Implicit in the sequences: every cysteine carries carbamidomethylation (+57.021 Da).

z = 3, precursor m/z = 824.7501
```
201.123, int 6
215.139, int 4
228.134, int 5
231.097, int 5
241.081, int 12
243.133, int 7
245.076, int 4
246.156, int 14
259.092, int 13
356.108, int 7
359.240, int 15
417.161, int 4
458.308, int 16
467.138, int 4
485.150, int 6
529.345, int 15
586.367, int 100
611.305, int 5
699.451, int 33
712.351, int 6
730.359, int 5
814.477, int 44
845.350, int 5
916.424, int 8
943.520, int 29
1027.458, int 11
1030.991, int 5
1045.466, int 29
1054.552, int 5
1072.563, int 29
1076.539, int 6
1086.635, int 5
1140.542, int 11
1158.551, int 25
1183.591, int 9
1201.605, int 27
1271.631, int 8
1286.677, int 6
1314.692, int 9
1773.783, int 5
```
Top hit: LSLGEETGEELLEEEDIGAVLAR
Match confidence: very strong
Other candidates: none
PTMs: none | Calculated monoisotopic mass: 2471.2279 Da | Error: +0.2 ppm | Matched intensity: 92% | Cleavages seen: 15 of 22 | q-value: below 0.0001 | Protein match: Uncharacterized protein (CTHT_0057800, G0SCM9) | Residues: 694-716
Peak identities: 246.156 [y2], 359.240 [y3], 458.308 [y4], 529.345 [y5], 586.367 [y6], 699.451 [y7], 814.477 [y8], 943.520 [y9], 1072.563 [y10], 1201.605 [y11], 1314.692 [y12], 201.123 [b2], 730.359 [b7], 916.424 [b9], 1045.466 [b10], 1158.551 [b11], 1271.631 [b12], 1773.783 [b16], 1054.552 [y10-H2O], 1183.591 [y11-H2O], 611.305 [b6-H2O], 712.351 [b7-H2O], 1027.458 [b10-H2O], 1140.542 [b11-H2O], 215.139 [EL-CO internal], 228.134 [GAV internal], 231.097 [ET internal], 241.081 [EE-H2O internal], 243.133 [EL internal], 245.076 [ED internal], 259.092 [EE internal], 417.161 [GEET internal]

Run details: Source organism: Thermochaetoides thermophila. Recorded for this sample: material: purified mitochondrial complex I. The protease used was trypsin. Acquired on Orbitrap Fusion Lumos with HCD.